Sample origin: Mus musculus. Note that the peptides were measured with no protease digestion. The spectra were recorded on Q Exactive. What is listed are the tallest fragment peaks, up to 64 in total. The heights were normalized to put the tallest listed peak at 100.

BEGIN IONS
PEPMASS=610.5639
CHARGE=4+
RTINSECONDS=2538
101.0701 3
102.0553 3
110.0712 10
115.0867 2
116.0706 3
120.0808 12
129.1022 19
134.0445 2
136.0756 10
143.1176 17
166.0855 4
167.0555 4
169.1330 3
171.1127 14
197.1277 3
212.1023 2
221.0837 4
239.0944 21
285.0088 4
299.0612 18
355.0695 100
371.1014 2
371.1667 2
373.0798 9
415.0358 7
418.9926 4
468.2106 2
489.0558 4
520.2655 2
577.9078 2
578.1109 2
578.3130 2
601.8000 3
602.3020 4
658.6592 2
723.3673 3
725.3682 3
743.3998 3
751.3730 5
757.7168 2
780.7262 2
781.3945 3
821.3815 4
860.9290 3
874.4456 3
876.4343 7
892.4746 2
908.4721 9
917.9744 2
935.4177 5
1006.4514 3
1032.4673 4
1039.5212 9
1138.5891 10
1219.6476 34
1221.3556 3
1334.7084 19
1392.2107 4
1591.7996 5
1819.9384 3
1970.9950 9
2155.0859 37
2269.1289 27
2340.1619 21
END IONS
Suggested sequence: VANPSHLEAADPVVMGKTKAEQF [secure, 99%]
PTMs: none
Formula: C107H171N29O34S
Theoretical neutral mass: 2438.2264 Da
Mass error: +0.0 ppm
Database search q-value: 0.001
Explained peaks: y20 (2155.0859) | y11-H2O (1219.6476) | y21 (2269.1289) | y22 (2340.1619) | y12 (1334.7084) | a2 (143.1176) | b2 (171.1127) | imm(F) (120.0808) | y10 (1138.5891) | imm(H) (110.0712) | y9 (1039.5212) | y8 (908.4721) | y18 (1970.9950) | y15 (1591.7996) | y1 (166.0855) | b12++ 13C (602.3020) | y13++ (725.3682) | imm(Q) (101.0701) | imm(E) (102.0553) | y16++ (860.9290) | b12++ (601.8000) | y6 (723.3673) | internal-PV-CO (169.1330) | internal-PV (197.1277) | y22+++ (780.7262) | internal-NP (212.1023) | y9++ (520.2655)